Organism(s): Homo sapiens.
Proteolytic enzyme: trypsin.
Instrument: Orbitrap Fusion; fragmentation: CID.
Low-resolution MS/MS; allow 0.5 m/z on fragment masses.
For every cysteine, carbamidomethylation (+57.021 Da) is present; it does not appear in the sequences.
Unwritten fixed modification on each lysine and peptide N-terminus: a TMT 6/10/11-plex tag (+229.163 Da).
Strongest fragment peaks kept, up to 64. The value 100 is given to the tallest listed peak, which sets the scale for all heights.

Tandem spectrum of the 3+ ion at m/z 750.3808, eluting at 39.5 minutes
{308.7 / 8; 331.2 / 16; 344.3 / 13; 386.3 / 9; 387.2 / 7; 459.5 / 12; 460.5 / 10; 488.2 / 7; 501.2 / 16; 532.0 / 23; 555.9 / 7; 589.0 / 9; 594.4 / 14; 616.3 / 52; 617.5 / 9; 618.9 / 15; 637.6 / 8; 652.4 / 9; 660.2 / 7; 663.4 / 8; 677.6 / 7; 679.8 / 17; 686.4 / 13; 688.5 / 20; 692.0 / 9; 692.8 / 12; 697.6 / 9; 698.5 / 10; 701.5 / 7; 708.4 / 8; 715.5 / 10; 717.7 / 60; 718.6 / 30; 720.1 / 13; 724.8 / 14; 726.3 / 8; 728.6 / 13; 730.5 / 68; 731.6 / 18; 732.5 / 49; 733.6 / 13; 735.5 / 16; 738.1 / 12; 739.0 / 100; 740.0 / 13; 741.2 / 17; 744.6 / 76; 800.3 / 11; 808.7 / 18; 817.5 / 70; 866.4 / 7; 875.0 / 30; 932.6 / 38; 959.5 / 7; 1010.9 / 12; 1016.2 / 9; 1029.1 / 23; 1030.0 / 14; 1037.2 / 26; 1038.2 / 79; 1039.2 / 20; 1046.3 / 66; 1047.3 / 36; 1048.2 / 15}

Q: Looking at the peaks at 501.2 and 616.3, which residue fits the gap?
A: A gap of 115.1 fits aspartate (D), residue mass 115.0.

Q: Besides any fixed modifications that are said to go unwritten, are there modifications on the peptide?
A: Nope.

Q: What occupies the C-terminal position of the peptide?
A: R, arginine.

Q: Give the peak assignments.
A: 488.2 [y6²⁺]; 532.0 [y7²⁺ +S]; 589.0 [y8²⁺ +N]; 875.0 [y14²⁺]; 932.6 [y15²⁺ +D]; 386.3 [b1 +R]; 501.2 [b2 +D]; 616.3 [b3 +D]; 308.7 [b3²⁺]; 959.5 [b7]; 594.4 [b9²⁺ +NN]; 1038.2 [b15²⁺]; 730.5 [b4 or b12²⁺]; 817.5 [b5 or y13²⁺]; 744.6 [parent-H2O³⁺]; 617.5 [b3 M+1]

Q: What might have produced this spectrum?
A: RDDNSAANNSANEKER [confident]

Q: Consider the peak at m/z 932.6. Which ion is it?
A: m/z 932.6 = y15²⁺; the last 15 residues (DDNSAANNSANEKER), charge 2+.